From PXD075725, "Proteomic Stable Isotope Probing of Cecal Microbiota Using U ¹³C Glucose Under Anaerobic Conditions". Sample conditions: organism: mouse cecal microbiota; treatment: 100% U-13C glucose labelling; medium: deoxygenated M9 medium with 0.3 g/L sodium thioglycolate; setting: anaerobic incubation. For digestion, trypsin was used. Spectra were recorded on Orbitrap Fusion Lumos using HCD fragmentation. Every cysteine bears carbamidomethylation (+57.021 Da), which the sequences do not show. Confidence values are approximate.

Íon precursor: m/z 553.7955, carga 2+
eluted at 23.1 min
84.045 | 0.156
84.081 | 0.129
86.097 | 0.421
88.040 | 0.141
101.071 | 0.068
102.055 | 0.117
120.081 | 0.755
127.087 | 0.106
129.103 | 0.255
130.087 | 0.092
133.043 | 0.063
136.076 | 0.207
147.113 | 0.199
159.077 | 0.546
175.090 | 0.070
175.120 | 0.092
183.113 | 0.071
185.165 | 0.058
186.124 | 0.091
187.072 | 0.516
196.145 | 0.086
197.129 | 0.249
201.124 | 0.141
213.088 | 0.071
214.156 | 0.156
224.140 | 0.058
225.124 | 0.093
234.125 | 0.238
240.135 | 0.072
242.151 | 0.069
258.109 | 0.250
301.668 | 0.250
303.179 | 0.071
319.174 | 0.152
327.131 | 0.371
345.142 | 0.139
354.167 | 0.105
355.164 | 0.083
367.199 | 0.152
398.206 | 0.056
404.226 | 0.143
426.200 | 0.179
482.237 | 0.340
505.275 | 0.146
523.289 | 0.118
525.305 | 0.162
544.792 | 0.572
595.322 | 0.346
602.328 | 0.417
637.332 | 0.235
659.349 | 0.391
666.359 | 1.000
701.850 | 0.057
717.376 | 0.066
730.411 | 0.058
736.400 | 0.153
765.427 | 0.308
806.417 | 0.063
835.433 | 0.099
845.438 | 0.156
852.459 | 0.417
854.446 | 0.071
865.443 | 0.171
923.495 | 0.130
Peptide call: QLEVNGVGYK
Probability correct: 99%
Calculated mass: 1105.5768 Da | Precursor error: -0.3 ppm | Share of listed intensity explained: 29% | Order not shown by the fragments: Q1-L2, G6-V7, G8-Y9
Assigned peaks: [(84.045, "immonium E-H2O"), (84.081, "immonium K-NH3"), (86.097, "immonium L/I"), (101.071, "a1"), (102.055, "immonium E"), (129.103, "y1-H2O"), (130.087, "y1-NH3"), (136.076, "immonium Y"), (147.113, "y1"), (214.156, "a2"), (224.140, "b2-H2O"), (225.124, "b2-NH3"), (242.151, "b2"), (319.174, "y6(2+)"), (354.167, "b3-NH3"), (367.199, "y3"), (523.289, "y5"), (544.792, "parent-H2O(2+)"), (637.332, "y6"), (736.400, "y7"), (865.443, "y8")]
Probably co-isolated: KPEGLPSGSFGPTTAGR, 3+, precursor 553.62. Ions: y1 175.120, y3 303.179, y4 404.226, y5 505.275, b5 525.305, y6 602.328, y7 659.349, y8 806.417